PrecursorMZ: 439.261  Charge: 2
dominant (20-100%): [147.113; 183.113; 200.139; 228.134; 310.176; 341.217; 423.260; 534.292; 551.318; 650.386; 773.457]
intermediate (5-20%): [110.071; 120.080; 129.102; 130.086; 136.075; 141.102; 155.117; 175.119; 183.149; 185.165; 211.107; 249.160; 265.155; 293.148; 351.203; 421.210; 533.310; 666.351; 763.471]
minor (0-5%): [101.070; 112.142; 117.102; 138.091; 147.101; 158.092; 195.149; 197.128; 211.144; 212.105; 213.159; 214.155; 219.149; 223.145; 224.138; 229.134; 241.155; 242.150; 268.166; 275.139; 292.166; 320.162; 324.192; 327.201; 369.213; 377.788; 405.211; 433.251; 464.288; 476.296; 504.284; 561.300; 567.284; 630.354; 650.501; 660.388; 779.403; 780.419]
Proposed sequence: NLVQLYK
Reliability: very high
Could also be: none close
Molecular formula: C41H68N10O11; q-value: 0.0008; Measured neutral mass: 876.507 Da; Residues whose order the peaks leave open: none
Peaks accounted for: 101.07 immonium Q; 129.10 y1-18; 130.09 y1-17; 136.08 immonium Y; 147.11 y1; 185.17 int LV-28; 200.14 a2; 211.11 b2-17; 213.16 int LV; 214.16 int QL-28; 228.13 b2; 229.13 b2 M+1; 242.15 int QL; 292.17 y2-18; 293.15 y2-17; 310.18 y2; 327.20 b3; 341.22 int LVQ; 405.21 int QLY; 423.26 y3; 504.28 int VQLY; 533.31 y4-18; 534.29 y4-17; 551.32 y4; 650.39 y5; 763.47 y6

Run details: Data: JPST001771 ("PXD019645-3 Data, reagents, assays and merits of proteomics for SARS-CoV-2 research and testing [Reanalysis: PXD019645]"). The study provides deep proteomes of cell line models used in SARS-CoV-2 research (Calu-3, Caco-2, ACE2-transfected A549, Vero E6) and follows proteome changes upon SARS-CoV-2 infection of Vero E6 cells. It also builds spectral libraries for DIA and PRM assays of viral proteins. Recorded for this sample: material: cells. Peptides were produced with trypsin as the protease. The mass spectrometer used for acquisition was Orbitrap Fusion Lumos.